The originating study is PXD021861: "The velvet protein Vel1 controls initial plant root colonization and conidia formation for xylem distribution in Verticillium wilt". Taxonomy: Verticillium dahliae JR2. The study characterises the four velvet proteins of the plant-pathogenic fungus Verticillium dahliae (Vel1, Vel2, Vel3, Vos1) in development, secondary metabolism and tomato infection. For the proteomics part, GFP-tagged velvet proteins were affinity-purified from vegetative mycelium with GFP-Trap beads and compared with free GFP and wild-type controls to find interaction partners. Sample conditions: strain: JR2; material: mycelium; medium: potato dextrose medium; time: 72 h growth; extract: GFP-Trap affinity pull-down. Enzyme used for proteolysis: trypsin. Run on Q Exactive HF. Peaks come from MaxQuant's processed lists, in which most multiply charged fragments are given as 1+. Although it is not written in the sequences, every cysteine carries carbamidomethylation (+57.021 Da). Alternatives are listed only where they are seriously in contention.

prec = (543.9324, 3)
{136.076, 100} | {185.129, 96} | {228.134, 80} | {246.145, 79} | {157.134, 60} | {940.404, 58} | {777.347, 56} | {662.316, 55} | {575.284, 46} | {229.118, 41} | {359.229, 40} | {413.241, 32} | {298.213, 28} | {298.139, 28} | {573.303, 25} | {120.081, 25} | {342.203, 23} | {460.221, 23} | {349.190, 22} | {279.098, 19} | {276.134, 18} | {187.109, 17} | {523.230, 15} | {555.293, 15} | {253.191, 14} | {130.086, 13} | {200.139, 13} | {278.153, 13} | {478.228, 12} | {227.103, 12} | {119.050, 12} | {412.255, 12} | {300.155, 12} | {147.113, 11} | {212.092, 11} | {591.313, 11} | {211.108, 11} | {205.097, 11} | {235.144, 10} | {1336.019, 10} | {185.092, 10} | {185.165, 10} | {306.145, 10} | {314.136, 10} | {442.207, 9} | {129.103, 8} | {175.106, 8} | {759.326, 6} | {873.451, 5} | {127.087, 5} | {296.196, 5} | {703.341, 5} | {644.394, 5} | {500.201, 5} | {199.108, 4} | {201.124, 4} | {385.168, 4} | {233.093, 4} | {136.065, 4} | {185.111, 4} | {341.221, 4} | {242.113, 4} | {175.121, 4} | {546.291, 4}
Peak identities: 147.11 (y_1); 278.15 (y_2); 349.19 (y_3); 575.28 (y_5); 662.32 (y_6); 777.35 (y_7); 940.40 (y_8); 478.23 (b_5); 591.31 (b_6); 129.10 (y_1-H2O); 130.09 (y_1-NH3); 759.33 (y_7-H2O); 185.09 (b_2-H2O); 242.11 (b_3-H2O); 460.22 (b_5-H2O); 573.30 (b_6-H2O); 175.11 (a_2); 276.13 (int(GFA)); 298.14 (int(PEA)); 306.15 (int(TGF)); 314.14 (int(SPE)); 385.17 (int(SPEA)); 120.08 (imm(F)); 136.08 (imm(Y))
Candidates, best first: {"TTGFALVYDSPEAMK": "near certain"}
PTMs: none
Elemental formula: C73H112N16O24S
Monoisotopic mass: 1628.7756 Da
Error: -0.1 ppm
Cleavages seen: 9 of 14
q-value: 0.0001
Protein: 40S ribosomal protein S24 (BJF96_g5231, A0A2J8E0P6)
Position in protein: 72-86
Protein's organism: Verticillium dahliae
Neutral mass: 1628.775 Da
Residues whose order the peaks leave open: T1-A5, P11-E12